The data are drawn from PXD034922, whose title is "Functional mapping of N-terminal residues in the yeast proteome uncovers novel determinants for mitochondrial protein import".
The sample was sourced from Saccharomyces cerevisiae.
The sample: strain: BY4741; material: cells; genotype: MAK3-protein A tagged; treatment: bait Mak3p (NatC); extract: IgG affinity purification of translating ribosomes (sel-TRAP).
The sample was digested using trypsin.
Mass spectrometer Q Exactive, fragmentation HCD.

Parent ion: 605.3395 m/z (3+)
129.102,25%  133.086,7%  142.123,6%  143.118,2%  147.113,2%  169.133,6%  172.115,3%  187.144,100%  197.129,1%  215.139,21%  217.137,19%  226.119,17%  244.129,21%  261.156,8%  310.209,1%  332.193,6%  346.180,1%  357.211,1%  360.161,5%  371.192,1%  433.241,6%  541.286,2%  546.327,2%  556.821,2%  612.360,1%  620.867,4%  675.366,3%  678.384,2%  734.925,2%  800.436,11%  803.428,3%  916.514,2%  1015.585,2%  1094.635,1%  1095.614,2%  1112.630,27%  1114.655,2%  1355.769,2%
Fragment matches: 129.102: y1-H2O | 147.113: y1 | 187.144: a2 | 197.129: b2-H2O | 215.139: b2 | 244.129: y2-NH3 | 261.156: y2 | 332.193: y3 | 346.180: b3 | 357.211: int. IDK | 360.161: int. MID | 371.192: int. LQE | 433.241: y4 | 546.327: y5 | 556.821: y10^2 | 612.360: y11-NH3^2 | 620.867: y11^2 | 675.366: y6 | 678.384: y12^2 | 734.925: y13^2 | 800.436: y14^2 | 803.428: y7 | 916.514: y8 | 1015.585: y9 | 1094.635: y10-H2O | 1095.614: y10-NH3 | 1112.630: y10 | 1355.769: y12
Likeliest peptide: TIMIDKPVLQELTANK (99%)
PTMs: none | Molecular formula: C80H140N20O25S | Mass error: -2.9 ppm | Share of listed intensity explained: 80% | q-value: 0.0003 | Observed mass: 1812.997 Da